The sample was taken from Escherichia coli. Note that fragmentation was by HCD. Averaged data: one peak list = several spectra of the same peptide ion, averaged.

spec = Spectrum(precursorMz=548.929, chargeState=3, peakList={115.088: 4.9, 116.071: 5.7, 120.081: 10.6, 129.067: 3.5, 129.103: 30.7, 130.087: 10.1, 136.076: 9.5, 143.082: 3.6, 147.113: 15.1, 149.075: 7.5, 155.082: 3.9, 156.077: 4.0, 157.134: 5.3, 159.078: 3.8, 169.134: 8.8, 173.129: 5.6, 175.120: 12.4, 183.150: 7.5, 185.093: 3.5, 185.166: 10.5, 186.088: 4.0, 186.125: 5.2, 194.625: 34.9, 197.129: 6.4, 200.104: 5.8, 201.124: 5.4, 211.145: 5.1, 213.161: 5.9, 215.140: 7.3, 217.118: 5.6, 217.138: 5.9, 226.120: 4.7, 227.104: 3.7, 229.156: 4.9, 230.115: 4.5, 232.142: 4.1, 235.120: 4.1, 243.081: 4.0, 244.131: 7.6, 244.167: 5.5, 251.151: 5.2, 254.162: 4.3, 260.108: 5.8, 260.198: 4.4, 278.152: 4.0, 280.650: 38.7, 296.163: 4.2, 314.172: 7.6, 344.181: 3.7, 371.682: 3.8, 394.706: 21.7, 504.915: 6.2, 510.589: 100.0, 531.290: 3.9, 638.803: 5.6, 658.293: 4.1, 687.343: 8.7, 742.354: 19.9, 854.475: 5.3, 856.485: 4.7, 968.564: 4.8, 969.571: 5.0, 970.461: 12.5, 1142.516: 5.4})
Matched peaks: y1 +R at 175.120, y3^2 +GR at 194.625, y5^2 +GD at 280.650, y7^2 +LD at 394.706, y11^2 at 638.803, y13^3 +PR at 510.589, b6 at 742.354, b6^2 at 371.682, b8 +DL at 970.461, b10 +DG at 1142.516, y6-NH3 at 658.293, immonium F at 120.081
Candidate peptides:
  DPRFPEDLDGDGRR	0.99
Modifications: none
Calculated mass: 1643.7652 Da
Share of listed intensity explained: 46%